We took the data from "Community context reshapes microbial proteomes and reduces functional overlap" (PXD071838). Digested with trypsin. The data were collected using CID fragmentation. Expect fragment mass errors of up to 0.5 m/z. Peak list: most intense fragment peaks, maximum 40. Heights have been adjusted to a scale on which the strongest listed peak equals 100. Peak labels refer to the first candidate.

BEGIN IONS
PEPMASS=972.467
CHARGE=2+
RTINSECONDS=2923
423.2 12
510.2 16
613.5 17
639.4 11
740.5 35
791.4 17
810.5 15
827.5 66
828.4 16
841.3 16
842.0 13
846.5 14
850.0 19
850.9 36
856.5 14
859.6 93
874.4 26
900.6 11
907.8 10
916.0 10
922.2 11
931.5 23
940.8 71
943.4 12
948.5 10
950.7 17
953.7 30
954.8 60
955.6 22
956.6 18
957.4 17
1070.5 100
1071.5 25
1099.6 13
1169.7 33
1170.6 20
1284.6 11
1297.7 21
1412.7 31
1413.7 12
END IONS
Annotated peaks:
ion	m/z
y3	423.2
y4	510.2
y5	639.4
y6	740.5
y7	827.5
y8	956.6
y9	1070.5
y10	1169.7
y11	1297.7
y12	1412.7
y15²⁺	859.6
y16²⁺	916.0
b8	874.4
y7-NH3	810.5
b8-H2O	856.5
b10-H2O	1099.6
a8	846.5
y7 M+1	828.4
y9 M+1	1071.5
y10 M+1	1170.6
y12 M+1	1413.7
Matches:
1) LLTGM[+15.9949]DQVNESTESYIK (prob. 0.99)
Molecular formula: C82H134N20O32S | Monoisotopic mass: 1942.9194 Da | Share of listed intensity explained: 59% | Protein match: Uncharacterized protein (SAMN02745229_02554, A0A1M5ZQ10) | Observed mass: 1942.919 Da | Order taken from the database: T3-M5, Y15-K17